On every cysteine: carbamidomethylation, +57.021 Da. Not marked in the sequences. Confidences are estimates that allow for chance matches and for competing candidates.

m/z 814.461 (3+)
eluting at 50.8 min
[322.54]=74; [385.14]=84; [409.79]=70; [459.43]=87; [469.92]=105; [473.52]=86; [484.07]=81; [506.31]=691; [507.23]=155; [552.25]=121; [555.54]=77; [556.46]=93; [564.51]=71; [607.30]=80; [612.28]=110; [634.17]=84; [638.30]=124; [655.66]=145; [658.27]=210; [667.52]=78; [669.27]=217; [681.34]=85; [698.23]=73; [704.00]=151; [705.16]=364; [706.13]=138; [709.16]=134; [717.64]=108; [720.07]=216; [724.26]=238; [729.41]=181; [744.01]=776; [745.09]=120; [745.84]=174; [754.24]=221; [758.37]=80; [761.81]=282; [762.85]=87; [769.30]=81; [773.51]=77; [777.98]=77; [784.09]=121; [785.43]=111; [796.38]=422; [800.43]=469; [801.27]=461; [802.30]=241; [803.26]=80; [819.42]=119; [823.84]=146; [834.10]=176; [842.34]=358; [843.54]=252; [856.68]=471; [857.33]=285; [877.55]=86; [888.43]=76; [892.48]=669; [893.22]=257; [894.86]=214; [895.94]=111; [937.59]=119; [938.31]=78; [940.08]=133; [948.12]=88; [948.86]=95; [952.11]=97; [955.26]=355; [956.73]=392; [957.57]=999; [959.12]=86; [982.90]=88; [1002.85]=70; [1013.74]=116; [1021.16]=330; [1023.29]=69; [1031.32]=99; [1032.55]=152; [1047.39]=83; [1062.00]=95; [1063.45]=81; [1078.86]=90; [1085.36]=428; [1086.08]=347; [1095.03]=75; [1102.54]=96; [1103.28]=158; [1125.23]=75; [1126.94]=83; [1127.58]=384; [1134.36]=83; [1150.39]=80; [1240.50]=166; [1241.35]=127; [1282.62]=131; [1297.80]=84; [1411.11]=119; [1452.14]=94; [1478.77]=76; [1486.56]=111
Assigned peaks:
409.79 → y7^2
459.43 → y8^2
506.31 → y4
507.23 → y4+i
564.51 → b11^2
634.17 → y5
658.27 → b6
705.16 → y6
724.26 → y20^3
729.41 → b7
744.01 → y14^2
800.43 → y15^2
842.34 → b8
856.68 → y16^2
892.48 → y17^2
938.31 → b9-NH3
955.26 → b9
956.73 → y18^2
1021.16 → y19^2
1031.32 → y9
1085.36 → y20^2
1102.54 → y10
1125.23 → b22-H2O^2
1127.58 → b11
1134.36 → b22^2
1240.50 → b12
1241.35 → b12+i
1486.56 → y14
Plausible peptides: {"GTIEKEAILGDIVANVIAKPSFR": "very high, 99%"}
Modified residues: none; Formula: C110H185N29O33; Cleavages seen: 17 of 22; Protein match: Glycosyl transferase family 2 (C8U37_102137, A0A2T5IQD4); Residues: 136-158; Precursor neutral mass: 2440.361 Da; Order not fixed by the main ion series: G1-I3, G10-D11, P20-F22

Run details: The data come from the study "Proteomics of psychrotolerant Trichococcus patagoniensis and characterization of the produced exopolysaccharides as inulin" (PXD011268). Origin (species): Trichococcus patagoniensis. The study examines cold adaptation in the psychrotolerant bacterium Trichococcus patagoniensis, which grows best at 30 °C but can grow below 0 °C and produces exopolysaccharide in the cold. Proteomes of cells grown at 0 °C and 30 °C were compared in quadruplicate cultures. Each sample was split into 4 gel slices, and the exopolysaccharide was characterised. Sample conditions: strain: DSM 18806T; material: cells; treatment: growth at 30 °C; extract: French press lysate, in-gel tryptic digest; fraction: gel slice c. The protease here was trypsin. Spectra were recorded on LTQ Orbitrap using CID fragmentation. Fragment masses are of low resolution, good to about 0.5 m/z.